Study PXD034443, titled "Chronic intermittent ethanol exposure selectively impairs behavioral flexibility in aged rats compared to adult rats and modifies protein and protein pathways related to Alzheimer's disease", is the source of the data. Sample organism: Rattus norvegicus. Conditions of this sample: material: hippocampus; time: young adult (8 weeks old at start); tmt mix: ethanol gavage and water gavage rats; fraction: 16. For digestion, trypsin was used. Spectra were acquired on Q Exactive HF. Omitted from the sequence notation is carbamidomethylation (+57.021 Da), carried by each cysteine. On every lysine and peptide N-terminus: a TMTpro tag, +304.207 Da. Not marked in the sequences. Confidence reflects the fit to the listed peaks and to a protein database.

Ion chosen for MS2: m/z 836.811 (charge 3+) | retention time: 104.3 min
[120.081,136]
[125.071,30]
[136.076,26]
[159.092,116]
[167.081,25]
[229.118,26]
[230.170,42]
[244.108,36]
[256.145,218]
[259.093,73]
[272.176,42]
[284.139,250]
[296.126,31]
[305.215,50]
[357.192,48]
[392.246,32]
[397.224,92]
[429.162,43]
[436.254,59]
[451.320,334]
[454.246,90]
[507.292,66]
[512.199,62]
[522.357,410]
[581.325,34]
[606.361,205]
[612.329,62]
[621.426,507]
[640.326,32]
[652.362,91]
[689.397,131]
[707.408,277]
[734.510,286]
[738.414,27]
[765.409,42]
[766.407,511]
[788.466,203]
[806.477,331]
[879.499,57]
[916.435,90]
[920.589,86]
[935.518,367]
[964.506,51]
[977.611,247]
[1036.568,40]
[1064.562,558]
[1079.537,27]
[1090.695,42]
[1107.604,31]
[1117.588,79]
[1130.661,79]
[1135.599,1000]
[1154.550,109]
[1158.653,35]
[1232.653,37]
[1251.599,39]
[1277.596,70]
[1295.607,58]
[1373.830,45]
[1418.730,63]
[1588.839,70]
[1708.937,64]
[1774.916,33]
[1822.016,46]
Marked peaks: 1135.599 (b(8)) | 1064.562 (b(7)) | 621.426 (y(3)) | 522.357 (y(2)) | 935.518 (b(6)) | 451.320 (y(1)) | 806.477 (b(5)) | 734.510 (y(4)) | 707.408 (b(4)) | 284.139 (internal PW) | 977.611 (y(6)) | 256.145 (internal PW-CO) | 606.361 (b(3)) | 788.466 (b(5)-H2O) | 689.397 (b(4)-H2O) | 159.092 (immonium W) | 397.224 (internal PWL) | 454.246 (internal PWLG) | 920.589 (y(5)) | 1117.588 (b(8)-H2O) | 259.093 (internal EE) | 1588.839 (b(12)) | 507.292 (b(2)) | 1418.730 (b(10)) | 436.254 (b(1)) | 305.215 (tag ion) | 357.192 (internal WLG) | 1373.830 (y(9)) | 1090.695 (y(7)) | 1036.568 (a(7)) | 1232.653 (b(9)) | 244.108 (internal GW) | 1774.916 (b(13)) | 640.326 (internal PWLGW) | 1107.604 (a(8)) | 229.118 (internal VE)
Putative peptide: MAVTVEEAPWLGWIVAK (prob. 99%)
Formula: C106[13C]14H188N22[15N]4O29S
Theoretical neutral mass: 2507.4107 Da
Bonds covered: 16 of 16
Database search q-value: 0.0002
Precursor neutral mass: 2507.411 Da
Stretches of unproven order: none